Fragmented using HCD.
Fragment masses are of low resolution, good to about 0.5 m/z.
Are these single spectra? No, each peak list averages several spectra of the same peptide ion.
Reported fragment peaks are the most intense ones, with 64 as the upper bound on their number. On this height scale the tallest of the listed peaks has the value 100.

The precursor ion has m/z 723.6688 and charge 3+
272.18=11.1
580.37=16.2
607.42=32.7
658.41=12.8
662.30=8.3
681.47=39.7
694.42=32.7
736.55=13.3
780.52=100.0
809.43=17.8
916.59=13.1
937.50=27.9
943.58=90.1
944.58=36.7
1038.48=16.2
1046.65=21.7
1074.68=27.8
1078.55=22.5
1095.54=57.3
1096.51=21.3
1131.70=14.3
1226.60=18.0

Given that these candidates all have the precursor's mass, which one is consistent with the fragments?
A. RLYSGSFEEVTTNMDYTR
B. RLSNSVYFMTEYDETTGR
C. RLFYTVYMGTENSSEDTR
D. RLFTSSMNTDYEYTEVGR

Choice C (RLFYTVYMGTENSSEDTR). Matched b and y ions: 0 for A, 0 for B, 12 for C and 4 for D.

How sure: confident
Annotated peaks:
- 607.42: y(5)+
- 694.42: y(6)+ +S
- 937.50: y(8)+ +EN
- 1038.48: y(9)+ +T
- 1095.54: y(10)+ +G
- 1226.60: y(11)+ +M
- 580.37: b(4)+
- 780.52: b(6)+ +TV
- 943.58: b(7)+ +Y
- 1074.68: b(8)+ +M
- 1131.70: b(9)+ +G
- 1078.55: y(10)-NH3+
- 1046.65: a(8)+
- 681.47: b(5)+ or b(11)++
- 944.58: b(7)+ 13C
- 1096.51: y(10)+ 13C